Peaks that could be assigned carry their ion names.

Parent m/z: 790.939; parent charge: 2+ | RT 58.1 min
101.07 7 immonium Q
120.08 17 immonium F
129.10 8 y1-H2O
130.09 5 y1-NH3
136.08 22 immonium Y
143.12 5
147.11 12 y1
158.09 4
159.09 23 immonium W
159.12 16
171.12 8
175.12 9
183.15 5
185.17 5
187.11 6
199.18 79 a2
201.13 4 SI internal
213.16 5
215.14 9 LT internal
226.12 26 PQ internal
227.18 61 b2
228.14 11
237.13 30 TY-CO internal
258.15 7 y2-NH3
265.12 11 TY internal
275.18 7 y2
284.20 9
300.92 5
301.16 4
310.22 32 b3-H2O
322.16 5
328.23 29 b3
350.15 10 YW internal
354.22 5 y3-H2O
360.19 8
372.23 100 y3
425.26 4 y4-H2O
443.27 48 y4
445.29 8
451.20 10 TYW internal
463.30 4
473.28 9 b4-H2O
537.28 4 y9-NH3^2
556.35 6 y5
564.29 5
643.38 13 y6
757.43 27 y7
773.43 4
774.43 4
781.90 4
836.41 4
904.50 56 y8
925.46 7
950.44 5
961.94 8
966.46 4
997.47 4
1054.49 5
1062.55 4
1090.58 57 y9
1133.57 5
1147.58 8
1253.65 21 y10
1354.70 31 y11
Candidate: ILTYWFNSIAPQK [99%]
Modified residues: none; Chemical formula: C77H113N17O19; Share of listed intensity explained: 81%; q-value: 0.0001; Source protein: Replication initiator protein A (RAK27_18580, A0AAW9K7L9); Organism: Carnobacterium maltaromaticum

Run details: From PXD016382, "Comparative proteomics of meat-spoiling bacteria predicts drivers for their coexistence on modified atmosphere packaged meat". Proteolytic enzyme: trypsin. Instrument and fragmentation method: Q Exactive HF-X, HCD.